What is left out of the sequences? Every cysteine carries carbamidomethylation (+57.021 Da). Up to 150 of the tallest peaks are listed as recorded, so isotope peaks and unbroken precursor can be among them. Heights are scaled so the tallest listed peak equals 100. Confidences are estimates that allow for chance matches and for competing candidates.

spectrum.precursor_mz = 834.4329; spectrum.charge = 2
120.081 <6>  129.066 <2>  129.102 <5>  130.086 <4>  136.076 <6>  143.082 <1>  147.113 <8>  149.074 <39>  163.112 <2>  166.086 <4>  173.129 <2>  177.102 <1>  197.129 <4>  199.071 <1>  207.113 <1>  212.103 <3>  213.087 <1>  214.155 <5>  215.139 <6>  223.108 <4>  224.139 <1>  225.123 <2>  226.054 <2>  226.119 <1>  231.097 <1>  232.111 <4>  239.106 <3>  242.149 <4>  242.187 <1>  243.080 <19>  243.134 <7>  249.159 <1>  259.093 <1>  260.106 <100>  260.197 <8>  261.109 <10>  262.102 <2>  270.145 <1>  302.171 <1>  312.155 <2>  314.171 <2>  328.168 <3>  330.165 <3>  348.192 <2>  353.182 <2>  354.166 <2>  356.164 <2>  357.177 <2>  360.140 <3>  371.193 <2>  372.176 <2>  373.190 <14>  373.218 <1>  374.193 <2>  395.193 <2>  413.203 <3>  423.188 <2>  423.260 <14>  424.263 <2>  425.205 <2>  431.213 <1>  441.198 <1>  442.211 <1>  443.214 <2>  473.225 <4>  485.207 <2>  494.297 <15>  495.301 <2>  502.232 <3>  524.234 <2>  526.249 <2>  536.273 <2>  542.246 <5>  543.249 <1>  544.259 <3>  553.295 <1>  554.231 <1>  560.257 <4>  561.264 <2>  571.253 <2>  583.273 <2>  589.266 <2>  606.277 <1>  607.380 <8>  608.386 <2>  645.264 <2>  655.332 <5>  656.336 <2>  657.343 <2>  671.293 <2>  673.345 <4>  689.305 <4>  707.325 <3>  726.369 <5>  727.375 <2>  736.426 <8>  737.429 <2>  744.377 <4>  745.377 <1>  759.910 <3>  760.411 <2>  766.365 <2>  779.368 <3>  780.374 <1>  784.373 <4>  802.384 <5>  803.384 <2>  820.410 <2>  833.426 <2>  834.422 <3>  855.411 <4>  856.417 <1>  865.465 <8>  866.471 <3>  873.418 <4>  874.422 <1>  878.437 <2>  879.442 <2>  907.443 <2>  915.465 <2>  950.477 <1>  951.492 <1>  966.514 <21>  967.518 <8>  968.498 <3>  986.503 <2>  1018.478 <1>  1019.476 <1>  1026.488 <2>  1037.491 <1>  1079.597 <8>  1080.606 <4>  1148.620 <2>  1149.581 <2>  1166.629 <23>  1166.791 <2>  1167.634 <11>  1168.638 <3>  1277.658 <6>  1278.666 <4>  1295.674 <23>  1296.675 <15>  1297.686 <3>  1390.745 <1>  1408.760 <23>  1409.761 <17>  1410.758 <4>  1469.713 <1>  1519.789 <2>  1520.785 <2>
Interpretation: MQIESLTEELAYLK (prob. 99%)
Theoretical neutral mass: 1666.8488 Da
Bond coverage: 12 of 13
Source protein: Keratin, type I cytoskeletal 10 (KRT10, P13645)
Residues: 271-284
Observed mass: 1666.851 Da
Peptide ends: one end was not made by the enzyme
Stretches of unproven order: M1-Q2
Ions assigned:
129.10  y1-H2O+
130.09  y1-NH3+
136.08  Imm-Y
147.11  y1+
197.13  int LT-H2O
213.09  int TE-H2O
214.16  int QI-CO
215.14  int LT
225.12  int IE-H2O
231.10  int TE
232.11  a2+
242.15  int QI
242.19  y2-H2O+
243.08  b2-NH3+
243.13  int IE
259.09  int EE
260.11  b2+
260.20  y2+
261.11  b2+ M+1
302.17  int SLT
312.16  int IES-H2O
314.17  int ELA
330.17  int IES
348.19  int LAY
353.18  int QIE-H2O
354.17  int EEL-H2O
356.16  b3-NH3+
360.14  int TEE
371.19  int QIE
372.18  int EEL
373.19  b3+
374.19  b3+ M+1
423.26  y3+
424.26  y3+ M+1
431.21  int ESLT
443.21  int EELA
473.23  int LTEE
485.21  b4-NH3+
494.30  y4+
495.30  y4+ M+1
502.23  b4+
571.25  b5-H2O+
589.27  b5+
607.38  y5+
608.39  y5+ M+1
736.43  y6+
737.43  y6+ M+1
759.91  y13-H2O++
760.41  y13-H2O++ M+1
865.47  y7+
866.47  y7+ M+1
966.51  y8+
967.52  y8+ M+1
1079.60  y9+
1080.61  y9+ M+1
1148.62  y10-H2O+
1166.63  y10+
1167.63  y10+ M+1
1168.64  y10+ M+2
1277.66  y11-H2O+
1278.67  y11-H2O+ M+1
1295.67  y11+
1296.68  y11+ M+1
1297.69  y11+ M+2
1390.75  y12-H2O+
1408.76  y12+
1409.76  y12+ M+1
1410.76  y12+ M+2
1519.79  y13-NH3+
1520.79  y13-NH3+ M+1

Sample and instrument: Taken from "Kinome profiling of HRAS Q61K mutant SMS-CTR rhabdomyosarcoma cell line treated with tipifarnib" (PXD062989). Species: Homo sapiens. Experimental condition: strain: SMS-CTR; material: rhabdomyosarcoma cell line; genotype: HRAS Q61K mutant; extract: multiplexed kinase inhibitor bead enrichment. Protein digestion was performed with trypsin. Instrument: Q Exactive HF (fragmentation by HCD).